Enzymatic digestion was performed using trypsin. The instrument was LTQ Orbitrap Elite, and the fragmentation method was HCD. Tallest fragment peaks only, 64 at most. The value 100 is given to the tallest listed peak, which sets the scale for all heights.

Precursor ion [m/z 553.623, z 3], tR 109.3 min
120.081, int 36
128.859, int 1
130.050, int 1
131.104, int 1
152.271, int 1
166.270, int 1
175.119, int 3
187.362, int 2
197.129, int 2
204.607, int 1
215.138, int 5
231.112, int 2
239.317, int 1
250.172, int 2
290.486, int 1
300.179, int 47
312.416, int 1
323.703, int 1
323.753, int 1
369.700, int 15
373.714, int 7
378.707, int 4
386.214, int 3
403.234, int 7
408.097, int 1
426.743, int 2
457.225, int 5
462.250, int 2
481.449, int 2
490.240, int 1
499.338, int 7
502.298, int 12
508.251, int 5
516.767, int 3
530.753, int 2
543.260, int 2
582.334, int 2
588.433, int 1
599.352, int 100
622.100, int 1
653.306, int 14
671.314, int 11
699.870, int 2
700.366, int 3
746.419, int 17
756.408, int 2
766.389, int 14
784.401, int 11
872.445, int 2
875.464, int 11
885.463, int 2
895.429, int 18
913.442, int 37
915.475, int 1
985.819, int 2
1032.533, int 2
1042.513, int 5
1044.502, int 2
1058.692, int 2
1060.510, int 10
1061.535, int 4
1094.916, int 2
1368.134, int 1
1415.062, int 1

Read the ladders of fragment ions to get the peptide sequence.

The precursor at m/z 553.623, charge 3+, has a neutral mass of 1657.847 Da.

Starting from water plus a proton (19.018), the y series reads from the C-terminus:
y1 175.119: +156.101 = R
y 403.234: +228.115 = a gap (could be D + L/I, or E + V, in either order)
y 502.298: +99.064 = V
y 599.352: +97.054 = P
y 746.419: +147.067 = F
y 875.464: +129.045 = E
Subtract the last y ion from the whole peptide (MH+): 783.39 = an unresolved gap

The b-ion series, read from the N-terminus, with a start of 1.007 (one proton):
b 508.251: +507.244 = an unresolved gap
b 671.314: +163.063 = Y
b 784.401: +113.087 = L/I
b 913.442: +129.041 = E
b 1060.510: +147.068 = F

These steps get as far as (507.244 Da)YLEFPV(228.115 Da)R, leaving the gaps open. L is written for L/I.

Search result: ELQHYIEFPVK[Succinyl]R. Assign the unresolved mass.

The gap of 507.244 is ELQH, calculated 507.244.
The gap of 228.115 is K[Succinyl], calculated 228.111.
Whole peptide: calculated 1657.846 Da, measured 1657.847.

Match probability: 0.99
Fragment matches:
- Imm-F, 120.081
- y1, 175.119
- internal PV, 197.129
- a2, 215.138
- y4 2+, 300.179
- y5 2+, 373.714
- y2, 403.234
- b7 2+, 457.225
- b4-H2O, 490.240
- y3, 502.298
- b4, 508.251
- internal HYIE, 543.260
- y4, 599.352
- b5-H2O, 653.306
- b5, 671.314
- y5, 746.419
- y11-H2O 2+, 756.408
- b6-H2O, 766.389
- b6, 784.401
- y6, 875.464
- b7-H2O, 895.429
- b7, 913.442
- b8, 1060.510